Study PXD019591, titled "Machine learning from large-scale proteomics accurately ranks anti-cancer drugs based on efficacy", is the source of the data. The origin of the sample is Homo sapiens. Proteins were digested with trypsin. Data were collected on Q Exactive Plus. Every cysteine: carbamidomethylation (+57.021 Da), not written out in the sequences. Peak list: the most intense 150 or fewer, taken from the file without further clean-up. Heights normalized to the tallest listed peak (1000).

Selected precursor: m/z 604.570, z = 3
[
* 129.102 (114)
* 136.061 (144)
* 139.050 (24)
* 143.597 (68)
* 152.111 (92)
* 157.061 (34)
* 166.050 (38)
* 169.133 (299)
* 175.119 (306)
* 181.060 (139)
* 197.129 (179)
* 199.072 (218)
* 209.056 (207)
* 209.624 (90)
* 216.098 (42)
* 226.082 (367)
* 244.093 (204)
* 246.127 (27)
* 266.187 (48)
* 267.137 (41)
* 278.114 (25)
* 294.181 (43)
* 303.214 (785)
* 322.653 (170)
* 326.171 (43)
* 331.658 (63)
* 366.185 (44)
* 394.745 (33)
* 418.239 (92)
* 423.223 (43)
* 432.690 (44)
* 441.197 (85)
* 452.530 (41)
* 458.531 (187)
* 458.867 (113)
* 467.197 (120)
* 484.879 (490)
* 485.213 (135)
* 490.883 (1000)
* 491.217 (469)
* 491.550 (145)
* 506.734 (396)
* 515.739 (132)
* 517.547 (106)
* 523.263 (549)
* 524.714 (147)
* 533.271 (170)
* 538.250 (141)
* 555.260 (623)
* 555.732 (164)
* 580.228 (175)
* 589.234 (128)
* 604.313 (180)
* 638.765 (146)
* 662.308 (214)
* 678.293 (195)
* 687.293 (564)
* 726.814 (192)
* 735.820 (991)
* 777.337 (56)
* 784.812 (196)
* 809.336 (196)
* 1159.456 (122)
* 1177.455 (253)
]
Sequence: ENPPVEDS(ph)SDEDDKR - strong, 95% or ENPPVEDSS(ph)DEDDKR - very weak, 5%
PTMs: phosphorylation on S8; Explained intensity: 48%; Bond coverage: 8 of 14; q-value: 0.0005; Protein: Dolichyl-diphosphooligosaccharide--protein glycosyltransferase subunit STT3B (STT3B, Q8TCJ2); Protein positions: 491-505; Species: Homo sapiens
Assignments under the best match: [(175.12, "y(1)"), (303.21, "y(2)"), (152.11, "y(2)^2"), (418.24, "y(3)"), (209.62, "y(3)^2"), (533.27, "y(4)"), (267.14, "y(4)^2"), (662.31, "y(5)"), (331.66, "y(5)^2"), (777.34, "y(6)"), (432.69, "y(7)^2"), (784.81, "y(13)^2"), (244.09, "b(2)"), (143.60, "y(2)-NH3^2"), (322.65, "y(5)-H2O^2"), (467.20, "y(8)-H3PO4^2"), (524.71, "y(9)-H3PO4^2"), (1177.46, "y(10)-H3PO4"), (589.23, "y(10)-H3PO4^2"), (638.77, "y(11)-H3PO4^2"), (687.29, "y(12)-H3PO4^2"), (735.82, "y(13)-H3PO4^2"), (226.08, "b(2)-H2O"), (216.10, "a(2)"), (169.13, "int PV-CO"), (197.13, "int PV"), (294.18, "int PPV"), (326.17, "int PVE"), (423.22, "int PPVE"), (441.20, "int PVED"), (538.25, "int PPVED")]